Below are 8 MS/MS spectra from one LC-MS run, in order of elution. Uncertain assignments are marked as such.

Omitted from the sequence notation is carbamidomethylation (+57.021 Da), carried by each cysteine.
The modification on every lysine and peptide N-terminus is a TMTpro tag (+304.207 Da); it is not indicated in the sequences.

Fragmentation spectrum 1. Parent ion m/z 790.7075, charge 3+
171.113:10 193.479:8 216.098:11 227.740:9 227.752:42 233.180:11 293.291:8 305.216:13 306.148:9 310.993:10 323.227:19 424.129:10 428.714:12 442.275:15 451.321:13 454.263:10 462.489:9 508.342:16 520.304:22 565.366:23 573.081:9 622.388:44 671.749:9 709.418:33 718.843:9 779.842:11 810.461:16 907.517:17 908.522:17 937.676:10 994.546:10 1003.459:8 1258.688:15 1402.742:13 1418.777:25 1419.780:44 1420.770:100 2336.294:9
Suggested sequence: unassigned

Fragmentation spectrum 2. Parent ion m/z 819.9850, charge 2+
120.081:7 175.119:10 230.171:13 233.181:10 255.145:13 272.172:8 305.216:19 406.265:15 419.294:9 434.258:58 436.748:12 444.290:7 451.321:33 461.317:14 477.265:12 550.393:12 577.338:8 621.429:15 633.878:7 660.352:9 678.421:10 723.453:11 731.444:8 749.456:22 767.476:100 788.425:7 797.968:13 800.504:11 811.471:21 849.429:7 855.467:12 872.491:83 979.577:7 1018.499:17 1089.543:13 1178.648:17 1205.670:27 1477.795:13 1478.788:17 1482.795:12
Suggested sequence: RPQADPALLTPR
Probability correct: 0.90
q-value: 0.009 | Stretches of unproven order: P2-D5, P6-L8
Annotation:
ion	m/z
y1	175.12
y2	272.17
y7	767.48
y11	1178.65
b1	461.32
b5	872.49
b8^2	577.34
b9^2	633.88
y2-NH3	255.15
b5-NH3	855.47
precursor-NH3^2	811.47
tag ion	305.22
Likely interfering peptide: EPESAAEAVK, 2+, precursor 819.97. Ions: y1 451.32, y3 621.43, b3 660.35, y7 979.58, b7 1018.50, b8 1089.54, y9 1205.67

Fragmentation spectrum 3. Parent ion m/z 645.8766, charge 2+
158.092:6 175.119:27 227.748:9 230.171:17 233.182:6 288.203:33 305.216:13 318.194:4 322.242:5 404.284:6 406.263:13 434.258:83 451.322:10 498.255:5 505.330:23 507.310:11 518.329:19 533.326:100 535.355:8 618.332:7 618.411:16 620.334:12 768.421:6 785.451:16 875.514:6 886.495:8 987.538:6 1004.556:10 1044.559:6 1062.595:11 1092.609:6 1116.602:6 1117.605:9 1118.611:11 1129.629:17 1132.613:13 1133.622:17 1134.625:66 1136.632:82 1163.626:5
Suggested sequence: unassigned

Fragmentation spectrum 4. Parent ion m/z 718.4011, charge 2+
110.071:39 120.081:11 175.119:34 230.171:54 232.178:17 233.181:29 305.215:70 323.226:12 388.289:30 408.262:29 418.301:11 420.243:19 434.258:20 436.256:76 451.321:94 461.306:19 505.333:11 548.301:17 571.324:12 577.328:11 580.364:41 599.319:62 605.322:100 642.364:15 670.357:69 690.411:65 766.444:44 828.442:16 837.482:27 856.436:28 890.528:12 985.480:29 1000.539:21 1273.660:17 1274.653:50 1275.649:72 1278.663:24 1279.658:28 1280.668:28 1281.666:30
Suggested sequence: no reliable match

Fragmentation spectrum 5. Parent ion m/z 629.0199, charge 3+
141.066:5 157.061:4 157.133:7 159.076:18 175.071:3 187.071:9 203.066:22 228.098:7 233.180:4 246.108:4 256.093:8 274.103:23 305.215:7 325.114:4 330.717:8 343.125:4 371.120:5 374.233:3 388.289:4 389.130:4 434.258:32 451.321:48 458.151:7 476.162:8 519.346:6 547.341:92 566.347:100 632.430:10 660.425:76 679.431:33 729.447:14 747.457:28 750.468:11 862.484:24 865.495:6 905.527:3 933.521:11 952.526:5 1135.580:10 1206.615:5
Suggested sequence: unidentified

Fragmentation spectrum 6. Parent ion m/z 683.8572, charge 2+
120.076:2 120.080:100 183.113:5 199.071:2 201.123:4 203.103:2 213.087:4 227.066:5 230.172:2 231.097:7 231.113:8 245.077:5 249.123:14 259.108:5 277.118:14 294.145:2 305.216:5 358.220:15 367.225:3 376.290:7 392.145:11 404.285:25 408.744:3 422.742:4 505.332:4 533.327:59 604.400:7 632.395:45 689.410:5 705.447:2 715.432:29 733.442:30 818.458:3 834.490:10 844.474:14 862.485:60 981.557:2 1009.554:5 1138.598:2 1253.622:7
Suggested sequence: VTVETEDNR
Probability correct: 0.40
Annotation:
ion	m/z
b1	404.29
b2	505.33
b3	604.40
b4	733.44
b5	834.49
b4-H2O	715.43
a1	376.29
a4	705.45
tag ion	305.22

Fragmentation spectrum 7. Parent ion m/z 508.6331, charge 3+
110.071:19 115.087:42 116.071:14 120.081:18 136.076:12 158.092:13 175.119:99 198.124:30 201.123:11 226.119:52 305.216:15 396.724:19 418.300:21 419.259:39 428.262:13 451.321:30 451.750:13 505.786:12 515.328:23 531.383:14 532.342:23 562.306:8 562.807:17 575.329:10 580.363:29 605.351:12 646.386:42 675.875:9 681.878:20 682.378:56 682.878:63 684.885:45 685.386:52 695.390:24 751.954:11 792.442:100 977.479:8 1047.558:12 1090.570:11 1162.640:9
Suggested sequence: no confident match

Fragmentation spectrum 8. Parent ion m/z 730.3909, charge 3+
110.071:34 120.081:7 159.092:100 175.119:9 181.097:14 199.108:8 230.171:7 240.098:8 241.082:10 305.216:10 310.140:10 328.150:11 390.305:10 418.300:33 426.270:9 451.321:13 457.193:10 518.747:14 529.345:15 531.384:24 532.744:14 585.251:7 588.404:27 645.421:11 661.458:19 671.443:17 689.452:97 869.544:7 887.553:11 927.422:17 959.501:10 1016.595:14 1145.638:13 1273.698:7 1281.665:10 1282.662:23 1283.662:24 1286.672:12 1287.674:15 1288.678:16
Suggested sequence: none found

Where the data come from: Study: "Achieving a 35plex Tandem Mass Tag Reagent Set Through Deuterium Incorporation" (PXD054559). Sample species: Homo sapiens. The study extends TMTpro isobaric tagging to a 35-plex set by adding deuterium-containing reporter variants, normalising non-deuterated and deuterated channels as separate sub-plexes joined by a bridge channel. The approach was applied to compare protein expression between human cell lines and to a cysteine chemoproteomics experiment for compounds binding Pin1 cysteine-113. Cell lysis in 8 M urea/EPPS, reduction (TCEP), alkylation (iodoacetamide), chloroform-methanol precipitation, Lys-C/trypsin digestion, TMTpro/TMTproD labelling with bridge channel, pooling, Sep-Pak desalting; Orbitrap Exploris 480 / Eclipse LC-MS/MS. Sample details: material: cells. Digestion enzyme: trypsin. The peptide ions were fragmented by HCD.